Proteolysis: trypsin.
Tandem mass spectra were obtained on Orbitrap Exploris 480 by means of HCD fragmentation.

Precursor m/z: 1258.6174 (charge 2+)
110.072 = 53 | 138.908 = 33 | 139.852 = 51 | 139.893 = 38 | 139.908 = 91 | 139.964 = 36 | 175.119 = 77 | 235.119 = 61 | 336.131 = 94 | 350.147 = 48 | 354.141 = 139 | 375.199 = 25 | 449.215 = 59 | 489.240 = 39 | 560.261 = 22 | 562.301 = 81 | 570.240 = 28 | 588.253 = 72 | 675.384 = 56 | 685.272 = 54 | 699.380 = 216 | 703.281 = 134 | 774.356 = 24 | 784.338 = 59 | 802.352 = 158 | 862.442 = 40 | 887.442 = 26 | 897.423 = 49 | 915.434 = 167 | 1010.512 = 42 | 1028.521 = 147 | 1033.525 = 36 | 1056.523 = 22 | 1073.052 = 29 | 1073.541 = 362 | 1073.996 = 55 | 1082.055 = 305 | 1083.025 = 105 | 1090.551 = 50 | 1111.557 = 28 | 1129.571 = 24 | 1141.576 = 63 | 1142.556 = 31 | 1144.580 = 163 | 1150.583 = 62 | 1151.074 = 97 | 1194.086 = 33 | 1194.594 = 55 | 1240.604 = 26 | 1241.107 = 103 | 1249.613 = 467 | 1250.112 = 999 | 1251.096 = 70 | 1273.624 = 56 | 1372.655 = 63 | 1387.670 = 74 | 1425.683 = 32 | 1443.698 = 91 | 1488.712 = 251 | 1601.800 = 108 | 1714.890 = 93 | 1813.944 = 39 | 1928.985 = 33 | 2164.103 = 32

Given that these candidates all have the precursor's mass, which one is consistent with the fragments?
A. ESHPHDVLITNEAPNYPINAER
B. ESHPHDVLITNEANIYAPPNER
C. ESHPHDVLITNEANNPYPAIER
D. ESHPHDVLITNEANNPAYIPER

A, peptide ESHPHDVLITNEAPNYPINAER.

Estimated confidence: confident
Assigned peaks: prec-NH3²⁺ (1250.112), prec-H2O²⁺ (1249.613), y9 (1073.541), y19²⁺ (1082.055), y13 (1488.712), y6 (699.380), b8 (915.434), y10 (1144.580), b7 (802.352), b9 (1028.521), b3 (354.141), b6 (703.281), y14 (1601.800), b3-H2O (336.131), y15 (1714.890), b13 (1443.698), int. PHDVL (562.301), y1 (175.119), y12 (1387.670), b5 (588.253), b12 (1372.655), y20-H2O²⁺ (1141.576), y20²⁺ (1150.583), int. HP (235.119), int. PHDV (449.215), b7-H2O (784.338), y11 (1273.624), int. PHDVLI (675.384), y21²⁺+i (1194.594), b6-H2O (685.272), immonium H (110.072), b8-H2O (897.423), int. PHD (350.147), b9-H2O (1010.512), y7 (862.442), y16 (1813.944), y4 (489.240), y18²⁺ (1033.525), y21²⁺ (1194.086), y17 (1928.985), b13-H2O (1425.683), y19-H2O²⁺ (1073.052), b5-H2O (570.240), b10-H2O (1111.557), a8 (887.442), y3 (375.199), b10 (1129.571), a7 (774.356), a5 (560.261), y9-NH3 (1056.523)